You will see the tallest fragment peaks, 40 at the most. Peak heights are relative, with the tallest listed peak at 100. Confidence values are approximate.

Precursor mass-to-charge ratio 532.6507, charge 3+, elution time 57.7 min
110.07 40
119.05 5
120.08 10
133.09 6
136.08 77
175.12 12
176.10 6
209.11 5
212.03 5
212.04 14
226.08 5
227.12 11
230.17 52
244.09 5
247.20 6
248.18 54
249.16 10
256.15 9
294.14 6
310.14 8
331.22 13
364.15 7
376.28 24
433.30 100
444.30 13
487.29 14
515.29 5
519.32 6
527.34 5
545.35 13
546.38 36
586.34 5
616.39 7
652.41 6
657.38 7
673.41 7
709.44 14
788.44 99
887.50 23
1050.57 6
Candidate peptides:
1) (tmt)-TITAGDVYIGK(tmt)	99%
Modifications: a TMT 6/10/11-plex tag on the N-terminus and a TMT 6/10/11-plex tag on K11; Monoisotopic mass: 1594.9336 Da; Matched intensity: 65%; Neutral mass: 1594.930 Da
Matched peaks: immonium Y (136.08), cleaved tag (230.17), int AGD (244.09), b1 (331.22), y1 (376.28), y2 (433.30), b2 (444.30), b3-H2O (527.34), b3 (545.35), y3 (546.38), b4 (616.39), b5 (673.41), y4 (709.44), b6 (788.44), b7 (887.50), b8 (1050.57)

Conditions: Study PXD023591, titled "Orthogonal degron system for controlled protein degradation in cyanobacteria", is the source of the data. Source species: Synechococcus elongatus PCC 7942 = FACHB-805. Proteolysis: trypsin.